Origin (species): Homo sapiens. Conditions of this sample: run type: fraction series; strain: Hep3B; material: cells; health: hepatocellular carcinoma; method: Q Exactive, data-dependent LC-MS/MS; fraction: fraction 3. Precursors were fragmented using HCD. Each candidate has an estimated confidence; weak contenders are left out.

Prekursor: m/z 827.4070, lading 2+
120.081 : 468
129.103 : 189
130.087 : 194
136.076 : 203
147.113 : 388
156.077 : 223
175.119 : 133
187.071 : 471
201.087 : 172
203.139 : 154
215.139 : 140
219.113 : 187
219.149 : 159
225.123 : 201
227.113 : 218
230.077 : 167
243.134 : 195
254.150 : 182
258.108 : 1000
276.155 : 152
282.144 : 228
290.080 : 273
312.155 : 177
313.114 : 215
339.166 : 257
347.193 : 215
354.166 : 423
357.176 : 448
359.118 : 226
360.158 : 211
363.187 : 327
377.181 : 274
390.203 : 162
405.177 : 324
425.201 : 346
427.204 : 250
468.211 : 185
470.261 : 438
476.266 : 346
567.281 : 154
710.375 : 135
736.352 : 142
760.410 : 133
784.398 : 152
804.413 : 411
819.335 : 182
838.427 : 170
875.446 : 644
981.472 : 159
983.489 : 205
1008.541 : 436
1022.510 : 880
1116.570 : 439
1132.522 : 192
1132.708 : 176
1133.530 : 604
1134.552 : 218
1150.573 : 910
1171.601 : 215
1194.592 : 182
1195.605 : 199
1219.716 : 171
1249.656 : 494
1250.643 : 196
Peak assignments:
m/z 147.113: y1+
m/z 276.155: y2+
m/z 347.193: y3+
m/z 804.413: y7+
m/z 875.446: y8+
m/z 1022.510: y9+
m/z 1150.573: y10+
m/z 187.071: b2+
m/z 258.108: b3+
m/z 405.177: b4+
m/z 129.103: y1-H2O+
m/z 130.087: y1-NH3+
m/z 567.281: y10-NH3++
m/z 377.181: a4+
m/z 120.081: imm(F)
Likeliest peptide: GEAFVQFASQEIAEK - 75%; or GEAFVQFASQELAEK - 25%